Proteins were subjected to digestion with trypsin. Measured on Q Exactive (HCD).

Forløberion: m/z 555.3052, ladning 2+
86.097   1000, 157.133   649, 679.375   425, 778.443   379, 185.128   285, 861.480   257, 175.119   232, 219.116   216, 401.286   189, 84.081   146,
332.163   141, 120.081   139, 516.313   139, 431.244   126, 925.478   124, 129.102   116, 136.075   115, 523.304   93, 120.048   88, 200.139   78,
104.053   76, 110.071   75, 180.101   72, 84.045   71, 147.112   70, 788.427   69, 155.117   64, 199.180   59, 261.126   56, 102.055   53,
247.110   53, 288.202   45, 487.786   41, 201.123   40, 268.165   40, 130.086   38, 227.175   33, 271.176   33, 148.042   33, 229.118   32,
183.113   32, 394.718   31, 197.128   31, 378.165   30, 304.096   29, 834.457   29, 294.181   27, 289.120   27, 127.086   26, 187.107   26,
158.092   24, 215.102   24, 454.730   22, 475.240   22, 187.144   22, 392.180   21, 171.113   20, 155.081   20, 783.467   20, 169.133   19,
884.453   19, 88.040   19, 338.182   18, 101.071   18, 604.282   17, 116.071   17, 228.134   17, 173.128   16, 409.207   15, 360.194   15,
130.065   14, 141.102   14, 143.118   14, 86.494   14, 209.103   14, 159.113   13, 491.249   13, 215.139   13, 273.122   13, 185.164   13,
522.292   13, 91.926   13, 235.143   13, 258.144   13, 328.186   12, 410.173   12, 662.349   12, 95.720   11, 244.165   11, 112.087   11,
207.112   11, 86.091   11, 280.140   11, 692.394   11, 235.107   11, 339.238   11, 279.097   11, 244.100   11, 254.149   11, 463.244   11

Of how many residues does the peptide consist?
9 residues.

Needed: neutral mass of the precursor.
Result 1108.596 Da; calc: (m/z − 1.00728) × 2.

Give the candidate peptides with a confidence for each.
ALM[Oxidation]VYDLIR
Estimated confidence: very high

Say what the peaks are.
imm L/I = 86.097 | imm D = 88.040 | imm M = 104.053 | imm R-NH3 = 112.087 | imm Y = 136.075 | a2 = 157.133 | y1-NH3 = 158.092 | y1 = 175.119 | b2 = 185.128 | int LI-CO = 199.180 | int DL-CO = 201.123 | int M[Oxidation]V-CO = 219.116 | int LI = 227.175 | int DL = 229.118 | int M[Oxidation]V = 247.110 | int LM[Oxidation] = 261.126 | b3-CH4SO = 268.165 | y2-NH3 = 271.176 | int YD = 279.097 | y2 = 288.202 | b3 = 332.163 | int LM[Oxidation]V = 360.194 | int VYD = 378.165 | int YDL = 392.180 | y3 = 401.286 | int M[Oxidation]VY = 410.173 | y7-CH4SO++ = 431.244 | y7-NH3++ = 454.730 | y7++ = 463.244 | int VYDL = 491.249 | y4 = 516.313 | p-CH4SO++ = 523.304 | y5-NH3 = 662.349 | y5 = 679.375 | y6 = 778.443 | y7-CH4SO = 861.480 | y7 = 925.478

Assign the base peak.
The annotation at m/z 86.097 is imm L/I, which stands for the immonium ion of leucine or isoleucine.

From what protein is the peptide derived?
Extracellular solute-binding protein, family 1 (Cst_c02430, L7VKI9, Thermoclostridium stercorarium), residues 384 to 392.

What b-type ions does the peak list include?
b2 and b3.